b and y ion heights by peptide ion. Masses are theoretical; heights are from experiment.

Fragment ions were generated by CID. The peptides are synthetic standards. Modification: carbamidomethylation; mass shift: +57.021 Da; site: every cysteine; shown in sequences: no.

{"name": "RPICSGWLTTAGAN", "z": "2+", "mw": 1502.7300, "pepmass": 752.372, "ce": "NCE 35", "peaks": [[254.161,0.02,"b(2)"],[261.119,0.02,"y(3)"],[332.156,0.05,"y(4)"],[367.245,0.02,"b(3)"],[429.208,0.01,"b(7)²⁺"],[433.204,0.05,"y(5)"],[527.276,0.02,"b(4)"],[534.252,0.09,"y(6)"],[536.274,0.01,"b(9)²⁺"],[614.308,0.04,"b(5)"],[622.316,0.13,"b(11)²⁺"],[647.336,0.05,"y(7)"],[650.827,0.30,"b(12)²⁺"],[671.329,0.03,"b(6)"],[686.346,1.00,"b(13)²⁺"],[833.415,0.01,"y(8)"],[857.409,0.10,"b(7)"],[890.437,0.02,"y(9)"],[970.493,0.28,"b(8)"],[977.469,0.01,"y(10)"],[1071.540,0.22,"b(9)"],[1137.499,0.02,"y(11)"],[1172.588,0.14,"b(10)"],[1243.625,0.25,"b(11)"],[1250.583,0.04,"y(12)"],[1300.647,0.06,"b(12)"],[1347.636,0.01,"y(13)"],[1371.684,0.04,"b(13)"]]}

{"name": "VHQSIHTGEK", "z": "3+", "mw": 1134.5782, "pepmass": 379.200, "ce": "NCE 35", "peaks": [[147.113,0.05,"y(1)"],[183.100,0.02,"b(3)²⁺"],[237.135,0.77,"b(2)"],[276.155,0.02,"y(2)"],[283.158,0.12,"b(5)²⁺"],[286.145,0.41,"y(5)²⁺"],[333.177,0.41,"y(3)"],[342.687,0.05,"y(6)²⁺"],[351.688,0.37,"b(6)²⁺"],[365.193,0.23,"b(3)"],[402.212,0.07,"b(7)²⁺"],[430.722,0.04,"b(8)²⁺"],[434.225,0.37,"y(4)"],[450.233,0.71,"y(8)²⁺"],[495.244,1.00,"b(9)²⁺"],[518.762,0.48,"y(9)²⁺"],[565.309,0.16,"b(5)"],[571.283,0.08,"y(5)"],[771.400,0.05,"y(7)"]]}

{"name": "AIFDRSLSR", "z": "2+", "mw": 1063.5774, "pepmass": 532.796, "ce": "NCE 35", "peaks": [[175.119,0.12,"y(1)"],[185.128,0.05,"b(2)"],[231.637,0.01,"y(4)²⁺"],[262.151,0.05,"y(2)"],[302.166,0.01,"b(5)²⁺"],[309.688,1.00,"y(5)²⁺"],[332.197,0.01,"b(3)"],[367.201,0.03,"y(6)²⁺"],[375.235,0.06,"y(3)"],[402.224,0.03,"b(7)²⁺"],[440.735,0.10,"y(7)²⁺"],[447.224,0.02,"b(4)"],[462.267,0.20,"y(4)"],[497.277,0.05,"y(8)²⁺"],[603.325,0.05,"b(5)"],[618.368,0.02,"y(5)"],[690.357,0.02,"b(6)"],[733.395,0.01,"y(6)"],[803.441,0.08,"b(7)"],[880.464,0.01,"y(7)"],[890.473,0.14,"b(8)"]]}

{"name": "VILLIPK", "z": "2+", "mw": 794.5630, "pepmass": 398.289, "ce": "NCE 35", "peaks": [[147.113,0.01,"y(1)"],[213.160,0.32,"b(2)"],[235.670,0.01,"y(4)²⁺"],[244.166,0.05,"y(2)"],[292.213,0.01,"y(5)²⁺"],[326.244,0.05,"b(3)"],[348.755,0.01,"y(6)²⁺"],[357.250,0.04,"y(3)"],[439.328,0.03,"b(4)"],[470.334,0.10,"y(4)"],[552.412,0.03,"b(5)"],[583.418,1.00,"y(5)"],[649.465,0.01,"b(6)"],[696.502,0.04,"y(6)"]]}

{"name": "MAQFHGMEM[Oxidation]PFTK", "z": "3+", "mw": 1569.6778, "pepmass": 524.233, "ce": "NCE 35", "peaks": [[147.113,0.01,"y(1)"],[198.118,0.01,"y(3)²⁺"],[203.085,0.04,"b(2)"],[246.644,0.01,"y(4)²⁺"],[248.160,0.01,"y(2)"],[308.139,0.01,"b(5)²⁺"],[320.162,0.01,"y(5)²⁺"],[331.143,0.02,"b(3)"],[384.683,0.01,"y(6)²⁺"],[395.229,0.01,"y(3)"],[402.170,0.01,"b(7)²⁺"],[450.204,0.01,"y(7)²⁺"],[466.691,0.02,"b(8)²⁺"],[478.212,0.01,"b(4)"],[478.714,0.01,"y(8)²⁺"],[492.282,0.05,"y(4)"],[540.209,0.02,"b(9)²⁺"],[547.244,0.04,"y(9)²⁺"],[588.735,0.01,"b(10)²⁺"],[615.271,0.01,"b(5)"],[620.778,0.09,"y(10)²⁺"],[639.317,0.03,"y(5)"],[662.270,0.10,"b(11)²⁺"],[672.292,0.01,"b(6)"],[684.807,0.25,"y(11)²⁺"],[712.793,0.01,"b(12)²⁺"],[720.326,1.00,"y(12)²⁺"],[768.360,0.02,"y(6)"],[803.333,0.01,"b(7)"],[899.400,0.01,"y(7)"],[932.375,0.01,"b(8)"],[956.422,0.02,"y(8)"],[1079.411,0.01,"b(9)"],[1093.480,0.01,"y(9)"],[1240.549,0.01,"y(10)"]]}

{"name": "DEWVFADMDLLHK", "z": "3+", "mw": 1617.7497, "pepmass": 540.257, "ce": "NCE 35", "peaks": [[199.132,0.03,"y(3)²⁺"],[245.077,0.18,"b(2)"],[284.172,0.02,"y(2)"],[313.187,0.01,"y(5)²⁺"],[378.707,0.01,"y(6)²⁺"],[397.256,0.01,"y(3)"],[431.156,0.09,"b(3)"],[436.221,0.03,"y(7)²⁺"],[471.739,0.03,"y(8)²⁺"],[510.340,0.02,"y(4)"],[530.225,0.10,"b(4)"],[545.273,0.03,"y(9)²⁺"],[594.808,0.36,"y(10)²⁺"],[625.367,0.01,"y(5)"],[677.293,0.01,"b(5)"],[687.847,1.00,"y(11)²⁺"],[736.829,0.01,"b(12)²⁺"],[752.369,0.01,"y(12)²⁺"],[756.407,0.01,"y(6)"],[863.357,0.01,"b(7)"],[871.434,0.03,"y(7)"],[942.471,0.01,"y(8)"],[994.398,0.01,"b(8)"],[1089.540,0.01,"y(9)"],[1109.424,0.01,"b(9)"]]}